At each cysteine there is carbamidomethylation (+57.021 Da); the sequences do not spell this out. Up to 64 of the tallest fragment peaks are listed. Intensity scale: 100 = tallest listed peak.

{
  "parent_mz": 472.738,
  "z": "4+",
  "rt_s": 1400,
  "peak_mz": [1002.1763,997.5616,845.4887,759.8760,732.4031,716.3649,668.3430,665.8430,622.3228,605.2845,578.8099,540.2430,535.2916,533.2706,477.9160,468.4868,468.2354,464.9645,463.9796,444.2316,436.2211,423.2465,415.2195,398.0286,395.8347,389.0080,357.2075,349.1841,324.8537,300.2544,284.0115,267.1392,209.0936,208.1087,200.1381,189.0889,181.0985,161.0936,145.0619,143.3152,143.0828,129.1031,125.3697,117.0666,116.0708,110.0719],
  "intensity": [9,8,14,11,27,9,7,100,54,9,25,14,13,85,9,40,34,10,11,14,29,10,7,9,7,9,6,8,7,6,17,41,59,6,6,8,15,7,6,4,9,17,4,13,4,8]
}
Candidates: {"QPGSSTSSSSHLAKPSSSR": "almost certain"}
PTMs: none | Elemental formula: C75H126N26O31 | Calculated mass: 1886.9082 Da | Share of listed intensity explained: 80% | Order not shown by the fragments: Q1-S4, S10-H11, A13-K14, S17-R19
Labelled peaks: 110.07 = H immonium | 117.07 = internal GS-CO | 145.06 = internal GS | 161.09 = internal ST-CO | 189.09 = internal ST | 208.11 = b(2)-H2O | 209.09 = b(2)-NH3 | 267.14 = y(5)++ | 349.18 = y(3) | 415.22 = y(12)+++ | 423.25 = y(8)++ | 436.22 = y(4) | 444.23 = y(13)+++ | 468.24 = precursor-H2O++++ | 468.49 = precursor-H2O++++ isotope | 477.92 = y(14)+++ | 533.27 = y(5) | 535.29 = y(10)++ | 540.24 = b(6)-H2O | 578.81 = y(11)++ | 605.28 = b(13)-H2O++ | 622.32 = y(12)++ | 665.84 = y(13)++ | 716.36 = y(14)++ | 732.40 = y(7) | 759.88 = y(15)++ | 845.49 = y(8)

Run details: Derived from Homo sapiens. Proteolysis was carried out with trypsin. These are HCD spectra.